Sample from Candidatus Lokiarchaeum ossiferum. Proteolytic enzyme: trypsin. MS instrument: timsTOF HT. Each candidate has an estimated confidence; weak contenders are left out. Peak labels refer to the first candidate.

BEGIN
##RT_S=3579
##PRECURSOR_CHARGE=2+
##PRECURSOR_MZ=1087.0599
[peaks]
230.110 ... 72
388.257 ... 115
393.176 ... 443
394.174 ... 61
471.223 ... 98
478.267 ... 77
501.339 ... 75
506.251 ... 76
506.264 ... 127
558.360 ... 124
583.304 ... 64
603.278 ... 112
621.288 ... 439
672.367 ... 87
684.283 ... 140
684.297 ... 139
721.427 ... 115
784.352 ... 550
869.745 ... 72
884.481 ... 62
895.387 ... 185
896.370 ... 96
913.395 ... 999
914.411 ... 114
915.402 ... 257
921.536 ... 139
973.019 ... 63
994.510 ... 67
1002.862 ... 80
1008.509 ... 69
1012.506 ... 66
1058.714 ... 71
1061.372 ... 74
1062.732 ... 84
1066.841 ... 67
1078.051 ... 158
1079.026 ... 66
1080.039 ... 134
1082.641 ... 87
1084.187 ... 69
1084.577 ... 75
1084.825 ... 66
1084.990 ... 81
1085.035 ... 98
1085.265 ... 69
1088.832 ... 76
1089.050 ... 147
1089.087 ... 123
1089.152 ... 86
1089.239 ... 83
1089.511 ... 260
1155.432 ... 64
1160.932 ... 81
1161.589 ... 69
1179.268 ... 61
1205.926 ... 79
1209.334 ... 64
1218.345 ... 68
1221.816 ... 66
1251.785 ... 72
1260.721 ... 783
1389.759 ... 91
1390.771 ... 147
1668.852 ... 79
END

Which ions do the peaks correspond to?
ion	m/z
y3 +LQK	388.257
y4 +I	501.339
y5 +G	558.360
y6 +Y	721.427
y8 +TV	921.536
y11 +PEI	1260.721
y12 +E	1389.759
b2 +TQ	230.110
b3 +Y	393.176
b4 +I	506.264
b5 +D	621.288
b6 +Y	784.352
b7 +E	913.395
b5-H2O	603.278
b7-H2O	895.387
b7-NH3	896.370
a4	478.267
precursor-H2O^2+	1078.051
y12 iso1	1390.771

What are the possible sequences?
TQYIDYEPEITVYGILQK (0.99)

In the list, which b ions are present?
b2, b3, b4, b5, b6 and b7.

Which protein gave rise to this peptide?
Vitamin B12 import ATP-binding protein BtuD (NEF87_002720, A0ABY6HSE9), residues 413 to 430.

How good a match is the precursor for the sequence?
Error +2.8 ppm vs. calculated m/z 1087.0568.